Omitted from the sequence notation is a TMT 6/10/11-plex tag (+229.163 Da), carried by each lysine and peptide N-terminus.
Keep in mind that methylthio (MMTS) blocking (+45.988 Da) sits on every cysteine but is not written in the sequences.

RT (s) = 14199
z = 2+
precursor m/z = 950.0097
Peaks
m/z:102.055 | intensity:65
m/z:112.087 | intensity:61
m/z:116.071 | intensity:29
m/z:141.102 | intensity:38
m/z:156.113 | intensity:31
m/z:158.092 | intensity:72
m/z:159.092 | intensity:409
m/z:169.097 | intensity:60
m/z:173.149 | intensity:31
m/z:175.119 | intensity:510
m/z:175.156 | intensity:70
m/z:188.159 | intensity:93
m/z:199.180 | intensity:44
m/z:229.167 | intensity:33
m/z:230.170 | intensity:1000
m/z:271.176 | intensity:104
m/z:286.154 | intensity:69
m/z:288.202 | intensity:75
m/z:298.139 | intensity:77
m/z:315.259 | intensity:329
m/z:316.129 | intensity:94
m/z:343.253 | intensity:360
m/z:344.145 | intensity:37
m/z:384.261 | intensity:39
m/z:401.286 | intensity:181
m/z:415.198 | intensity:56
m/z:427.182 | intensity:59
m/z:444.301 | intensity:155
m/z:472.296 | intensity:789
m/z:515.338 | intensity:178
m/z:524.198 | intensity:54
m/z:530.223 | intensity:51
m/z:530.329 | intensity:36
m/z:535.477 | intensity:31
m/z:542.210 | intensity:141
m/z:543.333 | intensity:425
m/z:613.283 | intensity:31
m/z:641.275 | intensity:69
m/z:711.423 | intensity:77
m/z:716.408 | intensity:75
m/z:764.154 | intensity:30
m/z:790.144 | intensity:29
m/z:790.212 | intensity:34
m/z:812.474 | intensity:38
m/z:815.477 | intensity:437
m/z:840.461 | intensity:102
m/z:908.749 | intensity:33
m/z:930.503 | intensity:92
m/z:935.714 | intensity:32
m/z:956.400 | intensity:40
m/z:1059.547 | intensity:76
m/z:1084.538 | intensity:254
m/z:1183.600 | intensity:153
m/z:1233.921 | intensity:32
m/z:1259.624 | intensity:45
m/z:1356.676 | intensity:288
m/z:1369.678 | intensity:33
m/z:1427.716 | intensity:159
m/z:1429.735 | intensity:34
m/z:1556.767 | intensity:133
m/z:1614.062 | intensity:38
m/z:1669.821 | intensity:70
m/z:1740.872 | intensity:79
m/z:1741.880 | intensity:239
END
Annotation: y1 +R at 175.119; y2 +L at 288.202; y3 +I at 401.286; y4 +E at 530.329; y5 +W at 716.408; y6 +V at 815.477; y7 +D at 930.503; y8 +E at 1059.547; y10 +AE at 1259.624; y11 +P at 1356.676; y12 +A at 1427.716; y13 +E at 1556.767; b1 +L at 343.253; b2 +E at 472.296; b3 +A at 543.333; b5 +PA at 711.423; b6 +E at 840.461; b8 +ED at 1084.538; b9 +V at 1183.600; b10 +W at 1369.678; y1-NH3 at 158.092; y2-NH3 at 271.176; y3-NH3 at 384.261; a1 at 315.259; a2 at 444.301; a3 at 515.338; a6 at 812.474; int(AP-CO) at 141.102; int(AP) at 169.097; int(VW) at 286.154; int(EAP) at 298.139; int(WE) at 316.129; int(EDV) at 344.145; int(VWE) at 415.198; int(PAEE) at 427.182; int(EDVW) at 530.223; int(PAEED) at 542.210; int(PAEEDV) at 641.275; immonium E at 102.055; immonium R-NH3 at 112.087; immonium W at 159.092; cleaved tag at 230.170
Best hit: LEAPAEEDVWEILR (99%)
Matched intensity: 87%
Source protein: Myosin-binding protein C, cardiac-type (MYBPC3, A0A5F9D9Z5)
Position in protein: 314-327
Protein's organism: Oryctolagus cuniculus
Neutral mass: 1898.005 Da

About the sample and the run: Species sampled: Oryctolagus cuniculus. The study tests whether microflow LC-MS/MS can replace nanoflow LC-MS/MS for deep TMT-based proteomics, applied to rabbit left ventricular myocardium from severe daunorubicin-induced cardiomyopathy. Three daunorubicin-treated and three saline control rabbits were TMT-labelled, pooled, and analysed after 1D or 2D (high-pH fractionation) separation. The sample: strain: New Zealand White; material: left ventricular myocardium; tmt channels: daunorubicin-treated and saline control, 3 animals each. Digestion enzyme: trypsin. These are HCD spectra acquired on Q Exactive.